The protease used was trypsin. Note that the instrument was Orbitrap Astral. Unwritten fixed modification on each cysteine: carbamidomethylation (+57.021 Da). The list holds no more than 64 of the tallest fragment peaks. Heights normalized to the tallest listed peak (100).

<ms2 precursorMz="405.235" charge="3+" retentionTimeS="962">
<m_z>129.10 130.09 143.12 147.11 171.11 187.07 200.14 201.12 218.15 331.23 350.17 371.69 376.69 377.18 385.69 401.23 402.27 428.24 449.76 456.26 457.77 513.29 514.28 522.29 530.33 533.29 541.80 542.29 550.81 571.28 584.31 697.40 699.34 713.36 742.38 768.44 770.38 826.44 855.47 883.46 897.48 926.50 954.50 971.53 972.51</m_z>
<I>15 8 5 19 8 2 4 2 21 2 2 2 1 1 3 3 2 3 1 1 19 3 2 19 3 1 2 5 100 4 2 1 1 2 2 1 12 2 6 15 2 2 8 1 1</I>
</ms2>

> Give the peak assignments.
129.10 y1-18 | 130.09 y1-17 | 143.12 a2 | 147.11 y1 | 171.11 b2 | 187.07 internal GE | 200.14 y2-18 | 201.12 y2-17 | 218.15 y2 | 331.23 y3 | 401.23 y7^2 | 402.27 y4 | 456.26 internal GELR | 457.77 y8^2 | 513.29 y9-18^2 | 522.29 y9^2 | 530.33 y5 | 541.80 y10-18^2 | 542.29 y10-17^2 | 550.81 y10^2 | 855.47 a8 | 883.46 b8

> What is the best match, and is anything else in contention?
{"LGELRDQAIAK": "almost certain"}

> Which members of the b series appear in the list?
b2 and b8.

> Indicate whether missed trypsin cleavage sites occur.
1 in total, after R5.

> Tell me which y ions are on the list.
y1, y2, y3, y4, y5, y7, y8, y9 and y10.